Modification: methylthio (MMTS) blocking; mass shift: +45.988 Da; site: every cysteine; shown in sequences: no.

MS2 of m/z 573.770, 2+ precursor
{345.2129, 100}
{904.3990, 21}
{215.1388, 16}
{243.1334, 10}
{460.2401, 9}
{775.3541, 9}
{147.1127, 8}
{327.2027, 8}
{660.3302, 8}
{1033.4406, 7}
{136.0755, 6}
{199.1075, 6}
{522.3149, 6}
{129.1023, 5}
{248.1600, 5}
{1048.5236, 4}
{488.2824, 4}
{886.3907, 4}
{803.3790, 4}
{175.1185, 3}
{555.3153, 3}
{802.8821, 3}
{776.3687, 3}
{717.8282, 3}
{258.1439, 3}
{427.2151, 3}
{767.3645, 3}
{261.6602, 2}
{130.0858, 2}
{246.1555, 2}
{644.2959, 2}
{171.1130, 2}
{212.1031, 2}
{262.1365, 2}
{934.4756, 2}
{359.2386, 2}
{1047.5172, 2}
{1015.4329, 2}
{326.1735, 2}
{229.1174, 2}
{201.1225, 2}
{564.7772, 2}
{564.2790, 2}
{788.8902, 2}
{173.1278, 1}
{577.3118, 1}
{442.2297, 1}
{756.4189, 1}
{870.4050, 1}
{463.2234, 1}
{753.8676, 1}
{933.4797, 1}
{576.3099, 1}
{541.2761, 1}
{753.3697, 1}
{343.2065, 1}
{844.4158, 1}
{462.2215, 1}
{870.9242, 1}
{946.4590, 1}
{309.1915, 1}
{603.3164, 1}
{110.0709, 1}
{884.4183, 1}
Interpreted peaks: y1 (175.1185) | a2 (215.1388) | b2 (243.1334) | y2 (246.1555) | y3 (359.2386) | y4 (488.2824) | y6 (660.3302) | y7 (775.3541) | y8-H2O (886.3907) | y8 (904.3990) | y9-H2O (1015.4329) | y9 (1033.4406)
Ranked matches:
* LEEDGDELAR (99%)
Modified residues: none
Formula: C46H75N13O21
Calculated monoisotopic mass: 1145.5200 Da
Share of listed intensity explained: 27%
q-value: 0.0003
Organism: Rattus norvegicus

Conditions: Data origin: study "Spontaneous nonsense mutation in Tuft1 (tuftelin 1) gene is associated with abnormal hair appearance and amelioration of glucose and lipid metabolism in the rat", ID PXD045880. The sample was taken from Rattus norvegicus. Sample conditions: strain: BXH6 recombinant inbred; material: liver; genotype: wild type. Enzymatic digestion was performed using trypsin. The instrument in this experiment was Orbitrap Exploris 480; ions were fragmented by HCD.